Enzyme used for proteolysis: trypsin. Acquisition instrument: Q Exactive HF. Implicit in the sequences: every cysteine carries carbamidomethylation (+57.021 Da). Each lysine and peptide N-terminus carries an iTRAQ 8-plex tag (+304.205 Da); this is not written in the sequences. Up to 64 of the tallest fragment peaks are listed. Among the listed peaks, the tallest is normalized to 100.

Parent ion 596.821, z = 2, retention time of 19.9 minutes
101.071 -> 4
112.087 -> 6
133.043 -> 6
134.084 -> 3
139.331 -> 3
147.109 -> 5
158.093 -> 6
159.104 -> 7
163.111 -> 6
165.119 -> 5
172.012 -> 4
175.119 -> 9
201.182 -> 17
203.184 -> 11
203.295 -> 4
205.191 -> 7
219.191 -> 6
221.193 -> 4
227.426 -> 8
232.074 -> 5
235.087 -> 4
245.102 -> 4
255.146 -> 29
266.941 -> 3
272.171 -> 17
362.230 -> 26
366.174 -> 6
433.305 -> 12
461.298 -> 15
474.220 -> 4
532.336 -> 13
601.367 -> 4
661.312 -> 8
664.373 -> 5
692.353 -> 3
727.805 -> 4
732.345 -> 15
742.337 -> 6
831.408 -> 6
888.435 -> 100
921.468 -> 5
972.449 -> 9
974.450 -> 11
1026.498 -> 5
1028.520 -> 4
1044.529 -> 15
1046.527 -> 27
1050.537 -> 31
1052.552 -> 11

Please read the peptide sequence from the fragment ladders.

The neutral mass of the precursor (m/z 596.821, 2+) is 1191.627 Da.

Stepping through the y ions from the C-terminus, beginning from water plus a proton (19.018):
y1 175.119: +156.101 = R
y2 272.171: +97.052 = P
y? 661.312: +389.141 = a gap, not read here
y? 732.345: +71.033 = A
y? 831.408: +99.063 = V
From: last y ion; to: whole peptide (MH+); difference: 361.23 = G with the terminal +304.21

b ions in order from the N-terminus, measured from a proton (1.007):
b1 362.230: +361.223 = G with the terminal +304.21
b2 461.298: +99.068 = V
b3 532.336: +71.038 = A
b4 692.353: +160.017 = C(+57.02)
b6 921.468: +229.115 = tentatively Q + T, order unknown
Step from the final b ion to the whole peptide (MH+ - H2O): 253.16 = tentatively P + R, order unknown

That gives GVAC[229.115]PR; these steps do not settle the rest.

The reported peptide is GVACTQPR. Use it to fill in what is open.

229.115 Da is TQ, whose residues add up to 229.106.
The whole peptide comes to 1191.634 Da, against 1191.627 measured.

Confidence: probable, 95%
Fragment ions:
- imm. Q, 101.071
- imm. R-NH3, 112.087
- imm. C(cam), 133.043
- y1-NH3, 158.093
- y1, 175.119
- y2-NH3, 255.146
- y2, 272.171
- b1, 362.230
- a2, 433.305
- b2, 461.298
- b3, 532.336
- y5, 661.312
- a4, 664.373
- b4, 692.353
- y6, 732.345
- y7, 831.408
- b6, 921.468